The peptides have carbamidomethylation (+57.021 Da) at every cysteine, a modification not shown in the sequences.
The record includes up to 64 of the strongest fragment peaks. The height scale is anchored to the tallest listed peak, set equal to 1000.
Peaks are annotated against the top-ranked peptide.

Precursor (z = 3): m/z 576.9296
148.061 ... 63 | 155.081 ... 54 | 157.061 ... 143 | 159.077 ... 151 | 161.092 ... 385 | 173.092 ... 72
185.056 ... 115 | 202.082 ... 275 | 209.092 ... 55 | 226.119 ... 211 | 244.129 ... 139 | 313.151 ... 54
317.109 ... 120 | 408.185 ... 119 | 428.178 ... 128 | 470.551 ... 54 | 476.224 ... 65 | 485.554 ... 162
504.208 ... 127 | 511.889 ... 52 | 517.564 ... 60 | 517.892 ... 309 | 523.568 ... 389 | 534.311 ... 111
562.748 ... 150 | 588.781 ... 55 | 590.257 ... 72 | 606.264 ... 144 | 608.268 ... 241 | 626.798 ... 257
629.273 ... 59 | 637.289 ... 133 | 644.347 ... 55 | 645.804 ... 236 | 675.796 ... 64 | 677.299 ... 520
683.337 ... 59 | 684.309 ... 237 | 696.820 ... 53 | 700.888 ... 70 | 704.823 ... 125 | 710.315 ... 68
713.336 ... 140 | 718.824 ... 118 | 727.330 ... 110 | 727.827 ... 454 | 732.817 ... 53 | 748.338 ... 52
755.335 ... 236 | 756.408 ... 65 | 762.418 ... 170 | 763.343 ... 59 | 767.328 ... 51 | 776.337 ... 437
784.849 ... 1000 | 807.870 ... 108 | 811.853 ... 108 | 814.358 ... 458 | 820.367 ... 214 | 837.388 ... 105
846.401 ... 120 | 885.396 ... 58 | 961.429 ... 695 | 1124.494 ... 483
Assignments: y2 at 161.09 | b2-NH3 at 185.06 | b2 at 202.08 | b3 at 317.11 | b4-NH3 at 428.18 | b10++ at 588.78 | b5-H2O at 590.26 | b5 at 608.27 | b11-NH3++ at 637.29 | b11++ at 645.80 | b12-NH3++ at 718.82 | b12++ at 727.33 | y7-H2O at 748.34 | b6 at 755.34 | b13-NH3++ at 776.34 | b13++ at 784.85 | y14++ at 807.87 | b14-NH3++ at 811.85 | b14++ at 820.37 | y8 at 837.39
Peptide candidates:
#1 NSDKYFHARGNYDAA 99%
Elemental formula: C75H105N23O25
Calculated monoisotopic mass: 1727.7652 Da
Precursor mass error: +1.0 ppm
Bonds covered: 11 of 14
Neutral mass: 1727.767 Da
Order taken from the database: K4-Y5, A8-G10

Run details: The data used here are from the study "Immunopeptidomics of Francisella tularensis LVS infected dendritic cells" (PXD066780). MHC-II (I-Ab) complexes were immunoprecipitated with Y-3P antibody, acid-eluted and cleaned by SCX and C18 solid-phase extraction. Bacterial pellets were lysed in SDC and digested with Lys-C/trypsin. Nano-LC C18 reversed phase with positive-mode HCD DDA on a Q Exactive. These peptides were analyzed without prior protease digestion. Which instrument? Q Exactive.